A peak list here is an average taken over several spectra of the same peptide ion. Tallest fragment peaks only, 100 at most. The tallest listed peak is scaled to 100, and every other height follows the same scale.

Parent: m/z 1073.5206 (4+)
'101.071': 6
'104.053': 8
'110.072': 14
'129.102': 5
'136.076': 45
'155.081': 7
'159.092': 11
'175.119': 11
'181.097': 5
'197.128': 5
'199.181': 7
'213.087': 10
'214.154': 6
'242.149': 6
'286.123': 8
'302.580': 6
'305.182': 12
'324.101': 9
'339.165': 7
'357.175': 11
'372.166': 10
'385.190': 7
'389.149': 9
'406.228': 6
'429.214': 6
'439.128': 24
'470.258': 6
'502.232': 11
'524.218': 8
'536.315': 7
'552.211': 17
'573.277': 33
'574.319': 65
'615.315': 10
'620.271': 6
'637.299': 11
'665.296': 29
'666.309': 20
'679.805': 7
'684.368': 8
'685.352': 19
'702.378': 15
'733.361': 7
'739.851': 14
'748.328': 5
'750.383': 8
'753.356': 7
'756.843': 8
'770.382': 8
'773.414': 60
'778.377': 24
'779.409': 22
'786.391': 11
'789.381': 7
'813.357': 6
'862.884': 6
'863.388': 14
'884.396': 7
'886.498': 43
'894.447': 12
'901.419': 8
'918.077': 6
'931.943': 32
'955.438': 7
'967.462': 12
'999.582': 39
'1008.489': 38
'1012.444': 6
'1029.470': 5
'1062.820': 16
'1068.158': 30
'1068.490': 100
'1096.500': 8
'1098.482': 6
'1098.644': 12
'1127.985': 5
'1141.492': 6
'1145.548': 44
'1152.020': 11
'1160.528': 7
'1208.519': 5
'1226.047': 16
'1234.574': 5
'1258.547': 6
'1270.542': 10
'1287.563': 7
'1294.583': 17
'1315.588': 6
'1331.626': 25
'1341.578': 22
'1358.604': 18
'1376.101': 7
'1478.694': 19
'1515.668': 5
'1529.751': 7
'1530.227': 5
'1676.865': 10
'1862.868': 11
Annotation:
y3 +SAK 305.182
y4 +T 406.228
y6 +PA 574.319
y7 +Q 702.378
y8 +A 773.414
y9 +L 886.498
y10 +I 999.582
y11 +V 1098.644
b2 +YC[+57.0215] 324.101
b3 +D 439.128
b4 +I 552.211
b5 +L 665.296
b6 +L 778.377
b10 1234.574
b11 +P 1331.626
b27^2+ 1515.668
y1-H2O 129.102
y7-H2O 684.368
y7-NH3 685.352
a4 524.218
a5 637.299
a6 750.383
PATS internal 357.175
C[+57.0215]DI internal 389.149
C[+57.0215]DIL internal 502.232
imm(Q) 101.071
imm(M) 104.053
imm(H) 110.072
imm(Y) 136.076
b5 M+1 666.309
Possible sequences:
#1 YC[+57.0215]DILLPDLMPTEQEDLISHESAGNMGYVILAQPATSAK 0.90
Elemental formula: C187H296N46O63S3
Theoretical neutral mass: 4290.0534 Da
Bond coverage: 16 of 38
Protein: Probable dimethyl sulfoxide reductase chain YnfF (ynfF, P77783)
Organism: Escherichia coli

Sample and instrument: The sample comes from Escherichia coli. MS2 fragmentation method: HCD.